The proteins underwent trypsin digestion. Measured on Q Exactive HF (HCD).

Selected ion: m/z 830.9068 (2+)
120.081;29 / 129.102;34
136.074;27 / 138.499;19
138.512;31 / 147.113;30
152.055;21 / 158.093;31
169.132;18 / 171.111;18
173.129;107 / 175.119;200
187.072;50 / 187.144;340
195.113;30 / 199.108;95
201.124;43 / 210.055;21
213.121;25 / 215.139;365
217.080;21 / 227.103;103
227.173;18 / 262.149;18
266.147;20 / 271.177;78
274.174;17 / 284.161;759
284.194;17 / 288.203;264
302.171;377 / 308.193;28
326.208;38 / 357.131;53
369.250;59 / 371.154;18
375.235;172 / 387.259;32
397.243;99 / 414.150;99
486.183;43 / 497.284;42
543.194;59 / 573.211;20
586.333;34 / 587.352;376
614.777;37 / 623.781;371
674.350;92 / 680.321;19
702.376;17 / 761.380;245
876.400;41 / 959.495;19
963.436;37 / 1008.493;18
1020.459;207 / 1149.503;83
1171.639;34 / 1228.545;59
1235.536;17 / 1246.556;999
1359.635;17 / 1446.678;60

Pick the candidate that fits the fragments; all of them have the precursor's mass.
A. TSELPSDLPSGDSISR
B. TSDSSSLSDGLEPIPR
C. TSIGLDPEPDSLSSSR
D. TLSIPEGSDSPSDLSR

TLSIPEGSDSPSDLSR, listed as D. b and y ions that find a matching peak: 3 for A, 1 for B, 5 for C and 16 for D.

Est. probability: 99%
Identified fragments: 175.119 is y1; 262.149 is y2; 375.235 is y3; 674.350 is y6; 761.380 is y7; 876.400 is y8; 963.436 is y9; 1020.459 is y10; 1149.503 is y11; 1246.556 is y12; 623.781 is y12 2+; 1359.635 is y13; 680.321 is y13 2+; 1446.678 is y14; 215.139 is b2; 302.171 is b3; 158.093 is y1-NH3; 1228.545 is y12-H2O; 614.777 is y12-H2O 2+; 284.161 is b3-H2O; 397.243 is b4-H2O; 187.144 is a2; 274.174 is a3; 173.129 is LS-CO internal; 187.072 is EG internal; 199.108 is PE-CO internal; 201.124 is LS internal; 227.103 is PE internal; 371.154 is PEGS internal; 486.183 is PEGSD internal; 573.211 is PEGSDS internal